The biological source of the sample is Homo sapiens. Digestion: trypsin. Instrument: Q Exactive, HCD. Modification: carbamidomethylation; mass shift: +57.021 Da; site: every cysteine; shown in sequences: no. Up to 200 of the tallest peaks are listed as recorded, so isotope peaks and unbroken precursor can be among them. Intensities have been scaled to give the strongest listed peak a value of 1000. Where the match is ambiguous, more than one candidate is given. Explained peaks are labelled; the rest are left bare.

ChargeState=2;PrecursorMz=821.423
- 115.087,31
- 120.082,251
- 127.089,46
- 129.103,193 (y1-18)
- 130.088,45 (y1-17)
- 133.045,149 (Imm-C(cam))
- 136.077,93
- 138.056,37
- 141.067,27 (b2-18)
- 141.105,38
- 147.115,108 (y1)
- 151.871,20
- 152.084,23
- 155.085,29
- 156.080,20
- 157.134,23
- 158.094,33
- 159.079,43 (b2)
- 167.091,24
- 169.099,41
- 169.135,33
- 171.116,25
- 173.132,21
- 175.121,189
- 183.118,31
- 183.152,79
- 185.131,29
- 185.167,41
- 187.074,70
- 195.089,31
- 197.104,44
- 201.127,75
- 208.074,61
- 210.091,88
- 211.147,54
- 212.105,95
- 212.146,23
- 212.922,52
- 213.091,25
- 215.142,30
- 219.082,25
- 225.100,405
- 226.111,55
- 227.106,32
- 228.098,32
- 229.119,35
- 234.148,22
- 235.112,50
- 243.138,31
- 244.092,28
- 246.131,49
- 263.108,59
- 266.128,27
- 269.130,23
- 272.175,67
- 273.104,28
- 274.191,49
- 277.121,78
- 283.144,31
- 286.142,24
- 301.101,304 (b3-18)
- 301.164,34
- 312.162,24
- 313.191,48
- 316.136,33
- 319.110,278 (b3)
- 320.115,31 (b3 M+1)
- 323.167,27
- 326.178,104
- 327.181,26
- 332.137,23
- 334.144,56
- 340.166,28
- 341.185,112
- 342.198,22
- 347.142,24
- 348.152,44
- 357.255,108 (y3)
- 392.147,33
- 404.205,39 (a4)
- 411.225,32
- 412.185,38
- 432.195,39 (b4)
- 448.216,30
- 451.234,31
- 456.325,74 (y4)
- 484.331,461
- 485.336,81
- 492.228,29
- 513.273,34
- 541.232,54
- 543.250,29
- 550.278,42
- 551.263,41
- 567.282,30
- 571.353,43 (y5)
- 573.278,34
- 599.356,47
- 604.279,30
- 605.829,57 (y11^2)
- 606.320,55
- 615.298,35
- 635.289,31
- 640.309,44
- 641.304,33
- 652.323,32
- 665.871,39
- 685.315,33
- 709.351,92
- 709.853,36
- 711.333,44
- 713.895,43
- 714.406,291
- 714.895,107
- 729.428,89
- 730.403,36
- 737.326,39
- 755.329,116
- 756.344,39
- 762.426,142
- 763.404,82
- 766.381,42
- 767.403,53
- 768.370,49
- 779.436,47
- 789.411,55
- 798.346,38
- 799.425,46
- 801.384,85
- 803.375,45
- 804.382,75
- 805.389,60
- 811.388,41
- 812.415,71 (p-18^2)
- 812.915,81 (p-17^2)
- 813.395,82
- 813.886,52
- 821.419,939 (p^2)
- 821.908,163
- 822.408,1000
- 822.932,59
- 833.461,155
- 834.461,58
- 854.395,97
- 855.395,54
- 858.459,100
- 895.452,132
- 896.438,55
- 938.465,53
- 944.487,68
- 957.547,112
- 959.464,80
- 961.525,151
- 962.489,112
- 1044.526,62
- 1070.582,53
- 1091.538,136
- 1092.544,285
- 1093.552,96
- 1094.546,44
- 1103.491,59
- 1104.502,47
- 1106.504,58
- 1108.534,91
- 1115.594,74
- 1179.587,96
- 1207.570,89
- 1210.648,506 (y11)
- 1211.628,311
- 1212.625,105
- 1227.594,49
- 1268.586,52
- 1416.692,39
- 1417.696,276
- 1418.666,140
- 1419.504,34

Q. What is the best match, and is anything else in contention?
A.
- GTCIPNAEEVDVPIK - 99%

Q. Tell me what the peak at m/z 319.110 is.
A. m/z 319.110 corresponds to b3, i.e. the first 3 residues (GTC), charge 1+.

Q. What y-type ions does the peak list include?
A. y1, y3, y4, y5 and y11.

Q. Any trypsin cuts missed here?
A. Missed sites: 0.

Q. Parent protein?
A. Ephrin type-B receptor 1 (EPHB1, P54762), residues 223 to 237.